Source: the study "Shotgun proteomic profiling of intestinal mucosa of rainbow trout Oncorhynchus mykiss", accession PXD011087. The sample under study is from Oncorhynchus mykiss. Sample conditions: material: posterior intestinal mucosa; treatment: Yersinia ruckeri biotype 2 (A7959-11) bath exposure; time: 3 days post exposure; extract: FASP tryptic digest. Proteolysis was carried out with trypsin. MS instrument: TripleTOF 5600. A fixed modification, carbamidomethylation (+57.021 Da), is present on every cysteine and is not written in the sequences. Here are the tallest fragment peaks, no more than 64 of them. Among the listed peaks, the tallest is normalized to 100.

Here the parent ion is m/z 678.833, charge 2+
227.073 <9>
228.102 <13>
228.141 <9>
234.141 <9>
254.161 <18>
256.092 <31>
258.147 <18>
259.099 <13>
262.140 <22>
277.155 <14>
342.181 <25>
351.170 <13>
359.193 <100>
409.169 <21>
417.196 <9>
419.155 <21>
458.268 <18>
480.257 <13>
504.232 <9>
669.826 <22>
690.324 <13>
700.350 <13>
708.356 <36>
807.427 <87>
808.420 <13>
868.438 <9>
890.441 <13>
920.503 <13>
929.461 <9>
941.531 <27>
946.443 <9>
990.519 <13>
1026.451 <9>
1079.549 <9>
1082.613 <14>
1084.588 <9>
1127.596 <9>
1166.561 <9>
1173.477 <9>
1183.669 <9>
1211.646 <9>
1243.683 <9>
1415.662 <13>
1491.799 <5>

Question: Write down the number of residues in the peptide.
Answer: A total of 12 residues.

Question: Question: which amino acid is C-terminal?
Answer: Lysine, symbol K.

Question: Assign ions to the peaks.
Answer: 262.140: y2, 359.193: y3, 458.268: y4, 708.356: y6, 807.427: y7, 920.503: y8, 256.092: b3-H2O, 419.155: b4-H2O, 669.826: parent-H2O(2+), 277.155: internal-YL

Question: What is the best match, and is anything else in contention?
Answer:
1) DGTYLVSYVPDK | confident, 99%

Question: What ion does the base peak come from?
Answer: That's y3 at m/z 359.193, in other words the last 3 residues (PDK), charge 1+.

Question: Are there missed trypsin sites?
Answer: Missed sites: 0.

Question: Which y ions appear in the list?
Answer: y2, y3, y4, y6, y7 and y8.

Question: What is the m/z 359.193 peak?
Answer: Ion y3 is the peak at m/z 359.193: the last 3 residues (PDK), charge 1+.